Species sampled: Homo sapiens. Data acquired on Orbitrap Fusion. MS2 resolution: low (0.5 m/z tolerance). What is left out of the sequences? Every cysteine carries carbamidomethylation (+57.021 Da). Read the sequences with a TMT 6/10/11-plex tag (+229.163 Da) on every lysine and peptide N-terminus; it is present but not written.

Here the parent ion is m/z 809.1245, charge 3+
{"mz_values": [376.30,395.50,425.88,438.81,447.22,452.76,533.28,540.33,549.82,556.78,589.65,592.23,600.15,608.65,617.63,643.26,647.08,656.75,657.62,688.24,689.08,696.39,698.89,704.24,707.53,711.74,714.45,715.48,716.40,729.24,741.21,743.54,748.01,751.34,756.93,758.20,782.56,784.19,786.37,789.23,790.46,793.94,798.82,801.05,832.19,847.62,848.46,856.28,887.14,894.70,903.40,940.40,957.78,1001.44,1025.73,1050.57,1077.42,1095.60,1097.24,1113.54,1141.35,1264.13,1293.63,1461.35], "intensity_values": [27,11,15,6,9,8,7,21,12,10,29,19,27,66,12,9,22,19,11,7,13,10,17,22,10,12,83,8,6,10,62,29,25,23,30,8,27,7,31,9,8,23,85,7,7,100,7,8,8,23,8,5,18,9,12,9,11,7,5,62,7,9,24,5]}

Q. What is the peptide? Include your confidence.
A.
1) ALGS(ph)LHLPTNPTSLPAVAK: 0.99

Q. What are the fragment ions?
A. 376.30 is y1+, 447.22 is y2+, 540.33 is b4-H3PO4+, 549.82 is b8++, 556.78 is y9++, 608.65 is b10-H3PO4++, 617.63 is y4+, 696.39 is y5-H2O+, 707.53 is b12-H3PO4++, 714.45 is y5+, 715.48 is y5+ 13C, 751.34 is b5+, 847.62 is b14-H2O++, 894.70 is y15++, 903.40 is b7-H3PO4+, 940.40 is b16++, 957.78 is y17-H3PO4++, 1001.44 is b7+, 1025.73 is b18++, 1095.60 is y9-NH3+

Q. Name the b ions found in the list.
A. b5, b7, b8, b16 and b18.

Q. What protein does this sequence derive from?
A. Lysosomal Pro-X carboxypeptidase (PRCP, P42785), residues 28 to 46.

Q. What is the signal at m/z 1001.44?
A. The peak at m/z 1001.44 is b7+: the first 7 residues (ALGSLHL), charge 1+.

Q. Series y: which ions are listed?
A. y1, y2, y4, y5, y9 and y15.